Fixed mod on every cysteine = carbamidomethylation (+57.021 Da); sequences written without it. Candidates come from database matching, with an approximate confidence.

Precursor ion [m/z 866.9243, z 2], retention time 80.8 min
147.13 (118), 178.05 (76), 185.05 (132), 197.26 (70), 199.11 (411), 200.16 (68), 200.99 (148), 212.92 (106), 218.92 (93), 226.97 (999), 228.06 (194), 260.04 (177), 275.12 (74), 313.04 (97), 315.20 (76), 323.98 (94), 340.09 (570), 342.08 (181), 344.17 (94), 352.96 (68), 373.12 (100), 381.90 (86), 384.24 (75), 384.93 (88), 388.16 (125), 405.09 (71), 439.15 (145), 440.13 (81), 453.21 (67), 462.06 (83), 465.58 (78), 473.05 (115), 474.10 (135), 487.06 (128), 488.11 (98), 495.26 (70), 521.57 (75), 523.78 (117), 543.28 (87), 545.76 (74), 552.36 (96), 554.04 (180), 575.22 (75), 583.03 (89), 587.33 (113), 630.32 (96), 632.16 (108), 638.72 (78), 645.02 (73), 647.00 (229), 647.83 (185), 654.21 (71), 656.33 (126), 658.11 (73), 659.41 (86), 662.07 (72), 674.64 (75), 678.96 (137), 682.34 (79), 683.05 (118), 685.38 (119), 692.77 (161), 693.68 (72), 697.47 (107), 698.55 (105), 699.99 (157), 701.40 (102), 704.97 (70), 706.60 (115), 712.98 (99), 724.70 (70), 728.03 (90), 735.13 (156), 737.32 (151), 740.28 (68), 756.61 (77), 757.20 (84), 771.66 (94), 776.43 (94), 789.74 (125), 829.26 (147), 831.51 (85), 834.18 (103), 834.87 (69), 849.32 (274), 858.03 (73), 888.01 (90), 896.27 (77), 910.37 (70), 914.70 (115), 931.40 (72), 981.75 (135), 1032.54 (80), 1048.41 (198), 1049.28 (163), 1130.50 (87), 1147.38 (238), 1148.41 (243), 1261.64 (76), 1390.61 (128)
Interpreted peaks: [(147.13, "y1"), (218.92, "a2"), (260.04, "y2"), (344.17, "b3"), (373.12, "y3"), (473.05, "b4"), (487.06, "y4"), (647.00, "y5"), (685.38, "b6"), (858.03, "precursor-H2O++"), (1048.41, "y8"), (1049.28, "y8 isotope"), (1147.38, "y9")]
Sequences that fit: {"MDPEIVNTWCNILK": 0.90}
PTMs: only the fixed ones | Theoretical neutral mass: 1731.8324 Da | Share of listed intensity explained: 15% | Bond coverage: 9 of 13 | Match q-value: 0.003

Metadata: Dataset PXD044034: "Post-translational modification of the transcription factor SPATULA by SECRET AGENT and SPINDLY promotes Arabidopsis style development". In terms of species, the sample is from Arabidopsis thaliana. The sample: material: inflorescence. Digestion of the proteins employed trypsin. Data were collected with HCD fragmentation on Orbitrap Fusion. The fragment scans are low resolution (about ±0.5 m/z).